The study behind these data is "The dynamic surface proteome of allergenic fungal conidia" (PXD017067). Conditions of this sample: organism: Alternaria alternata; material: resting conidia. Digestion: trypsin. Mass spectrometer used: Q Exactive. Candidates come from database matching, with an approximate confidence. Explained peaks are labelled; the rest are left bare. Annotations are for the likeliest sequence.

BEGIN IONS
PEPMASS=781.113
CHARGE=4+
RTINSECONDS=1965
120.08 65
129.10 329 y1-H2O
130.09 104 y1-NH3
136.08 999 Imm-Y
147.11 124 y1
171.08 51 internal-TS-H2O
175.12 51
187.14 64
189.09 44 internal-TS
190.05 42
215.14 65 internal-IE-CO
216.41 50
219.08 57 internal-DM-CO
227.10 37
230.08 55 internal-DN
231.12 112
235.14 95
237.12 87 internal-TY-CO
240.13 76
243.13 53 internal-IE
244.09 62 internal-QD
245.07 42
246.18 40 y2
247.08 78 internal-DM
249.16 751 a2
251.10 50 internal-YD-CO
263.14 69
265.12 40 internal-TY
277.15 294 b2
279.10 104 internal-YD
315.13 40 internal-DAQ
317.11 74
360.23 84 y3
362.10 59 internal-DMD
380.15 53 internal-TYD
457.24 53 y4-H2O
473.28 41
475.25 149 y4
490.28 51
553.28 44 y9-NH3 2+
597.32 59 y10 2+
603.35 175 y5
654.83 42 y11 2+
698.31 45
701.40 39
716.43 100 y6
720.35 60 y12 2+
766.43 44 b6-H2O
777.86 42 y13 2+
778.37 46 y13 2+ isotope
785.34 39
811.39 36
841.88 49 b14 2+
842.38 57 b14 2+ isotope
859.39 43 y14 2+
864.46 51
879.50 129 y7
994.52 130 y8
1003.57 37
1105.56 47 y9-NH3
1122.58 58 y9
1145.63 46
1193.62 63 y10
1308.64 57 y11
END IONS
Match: LYIEKHTSDESTYDMDAQDYLKDNVK (prob. 0.99)
PTMs: none
Chemical formula: C135H205N33O50S
Explained intensity: 81%
Source protein: Phosphoglucomutase (AA0117_g12174, A0A177DAP4)
Position in protein: 508-533
Measured neutral mass: 3120.423 Da
Order not fixed by the main ion series: L1-Y2, I3-T12